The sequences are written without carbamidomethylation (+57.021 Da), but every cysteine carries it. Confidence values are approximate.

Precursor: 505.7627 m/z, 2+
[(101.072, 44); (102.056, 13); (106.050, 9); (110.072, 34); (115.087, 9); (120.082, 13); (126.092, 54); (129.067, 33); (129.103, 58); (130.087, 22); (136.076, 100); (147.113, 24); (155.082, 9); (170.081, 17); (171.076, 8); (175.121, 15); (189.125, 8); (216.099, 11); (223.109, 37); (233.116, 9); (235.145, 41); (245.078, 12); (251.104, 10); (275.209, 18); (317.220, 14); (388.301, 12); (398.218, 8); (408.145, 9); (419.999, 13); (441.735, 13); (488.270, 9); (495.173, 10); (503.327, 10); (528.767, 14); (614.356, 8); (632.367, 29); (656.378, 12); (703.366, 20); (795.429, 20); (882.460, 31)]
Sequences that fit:
1. GASYEDIKK	near certain, 99%
Mods: none | Theoretical neutral mass: 1009.5080 Da | Matched intensity: 62% | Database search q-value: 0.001 | Order taken from the database: G1-A2, D6-I7
Identified fragments: {"y1": 147.113, "y2": 275.209, "y4": 503.327, "y5": 632.367, "y6": 795.429, "y6++": 398.218, "y7": 882.460, "y7++": 441.735, "b2": 129.067, "b3": 216.099, "y1-H2O": 129.103, "y1-NH3": 130.087, "y5-H2O": 614.356, "a2": 101.072, "internal-SY-CO": 223.109, "internal-ED": 245.078, "internal-SY": 251.104, "internal-YED": 408.145, "internal-SYED": 495.173, "Imm-E": 102.056, "Imm-Y": 136.076}

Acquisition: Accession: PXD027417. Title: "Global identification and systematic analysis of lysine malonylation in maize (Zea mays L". The biological material was derived from Zea mays. Proteins were cut into peptides with trypsin. The instrument in this experiment was Q Exactive Plus; ions were fragmented by HCD.